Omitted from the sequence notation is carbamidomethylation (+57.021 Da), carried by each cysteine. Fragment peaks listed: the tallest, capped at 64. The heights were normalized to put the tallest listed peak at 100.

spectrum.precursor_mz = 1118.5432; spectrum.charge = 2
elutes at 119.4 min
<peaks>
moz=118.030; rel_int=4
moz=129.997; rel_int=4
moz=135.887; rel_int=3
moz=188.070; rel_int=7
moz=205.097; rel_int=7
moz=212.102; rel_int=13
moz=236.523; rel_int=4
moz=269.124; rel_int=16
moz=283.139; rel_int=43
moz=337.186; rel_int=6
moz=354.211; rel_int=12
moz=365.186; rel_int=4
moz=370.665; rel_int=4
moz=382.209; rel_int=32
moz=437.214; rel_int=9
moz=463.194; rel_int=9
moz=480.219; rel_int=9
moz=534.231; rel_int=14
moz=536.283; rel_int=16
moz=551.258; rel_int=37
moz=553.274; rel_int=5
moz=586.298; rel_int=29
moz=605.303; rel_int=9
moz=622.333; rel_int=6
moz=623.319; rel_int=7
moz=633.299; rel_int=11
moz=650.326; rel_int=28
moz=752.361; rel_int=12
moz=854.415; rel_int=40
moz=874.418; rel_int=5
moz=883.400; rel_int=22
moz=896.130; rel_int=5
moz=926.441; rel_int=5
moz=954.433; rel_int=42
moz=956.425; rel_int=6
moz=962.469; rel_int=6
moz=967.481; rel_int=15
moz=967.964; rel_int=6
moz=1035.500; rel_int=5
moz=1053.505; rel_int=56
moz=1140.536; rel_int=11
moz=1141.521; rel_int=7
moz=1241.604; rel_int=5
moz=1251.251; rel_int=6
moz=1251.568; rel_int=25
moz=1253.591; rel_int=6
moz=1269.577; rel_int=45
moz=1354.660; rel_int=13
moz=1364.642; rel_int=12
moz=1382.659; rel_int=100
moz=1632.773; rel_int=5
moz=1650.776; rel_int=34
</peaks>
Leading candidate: HGLEVSEMAVSELPGNPNAVW
Certainty: 99%
Formula: C98H150N26O32S
Precursor error: +3.9 ppm
Bonds covered: 13 of 20
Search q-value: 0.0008
Taxon: Homo sapiens
Precursor neutral mass: 2235.072 Da
Cleavage: one end was not made by the enzyme
Order taken from the database: H1-E4, P14-N16, N18-V20
Interpreted peaks: y1 205.097; internal-NP 212.102; internal-PGN 269.124; internal-PNA 283.139; internal-LPGN 382.209; b4 437.214; internal-PGNPN 480.219; b5 536.283; internal-PGNPNA 551.258; y5 586.298; b6-H2O 605.303; b6 623.319; b7 752.361; y8 854.415; b17++ 874.418; b8 883.400; a9 926.441; b9 954.433; b10-H2O 1035.500; b10 1053.505; b11 1140.536; b12-H2O 1251.568; b12 1269.577; a13 1354.660; b13-H2O 1364.642; b13 1382.659; b16-H2O 1632.773; b16 1650.776

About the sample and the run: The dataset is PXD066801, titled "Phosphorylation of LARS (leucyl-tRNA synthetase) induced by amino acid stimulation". The origin of the sample is Homo sapiens. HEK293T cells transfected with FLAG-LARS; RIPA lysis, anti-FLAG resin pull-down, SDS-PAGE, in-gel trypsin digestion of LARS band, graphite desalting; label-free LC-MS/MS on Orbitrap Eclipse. Sample conditions: strain: HEK293T; material: cells; genotype: overexpression of FLAG-tagged LARS; extract: anti-FLAG affinity purification, in-gel digest of LARS band. The peptides come from proteins digested with trypsin. Data were collected on Orbitrap Eclipse.